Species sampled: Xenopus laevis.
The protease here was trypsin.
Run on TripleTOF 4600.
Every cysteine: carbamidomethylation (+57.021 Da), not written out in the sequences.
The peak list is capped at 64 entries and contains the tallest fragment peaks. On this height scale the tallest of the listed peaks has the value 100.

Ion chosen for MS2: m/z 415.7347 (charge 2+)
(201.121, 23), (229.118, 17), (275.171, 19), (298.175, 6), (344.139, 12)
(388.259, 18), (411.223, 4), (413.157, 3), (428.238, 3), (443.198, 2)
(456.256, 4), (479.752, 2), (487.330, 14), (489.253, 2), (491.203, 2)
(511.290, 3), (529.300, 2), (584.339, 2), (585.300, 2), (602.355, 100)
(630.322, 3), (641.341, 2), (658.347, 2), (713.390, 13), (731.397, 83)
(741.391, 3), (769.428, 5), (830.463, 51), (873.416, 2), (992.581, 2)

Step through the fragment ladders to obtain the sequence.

Neutral precursor mass: 829.455 Da, from m/z 415.7347 at charge 2+.

y series, read from the C-terminus, starting from water plus a proton (19.018):
y? 275.171: +256.153 = a mass that would fit K + Q
y? 388.259: +113.088 = L/I
y? 487.330: +99.071 = V
y? 602.355: +115.025 = D
y? 731.397: +129.042 = E
Delta (MH+ - last y): 99.07 = V

b-ion series, N-terminus onward, starting at 1.007 (a proton):
b2 229.118: +228.111 = a mass that would fit D + L/I, or E + V, or M + P
b3 344.139: +115.021 = D

What the steps support is VEDVL[256.153 Da]; they leave the rest open. I and L are not distinguished.

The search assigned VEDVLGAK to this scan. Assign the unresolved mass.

256.153 Da is GAK, whose residues add up to 256.154.
Total: 829.455 Da calculated, 829.455 Da from the precursor.

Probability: 0.99
Ions assigned: 201.121 [a2], 229.118 [b2], 275.171 [y3], 344.139 [b3], 388.259 [y4], 487.330 [y5], 584.339 [y6-H2O], 602.355 [y6], 713.390 [y7-H2O], 731.397 [y7], 830.463 [precursor]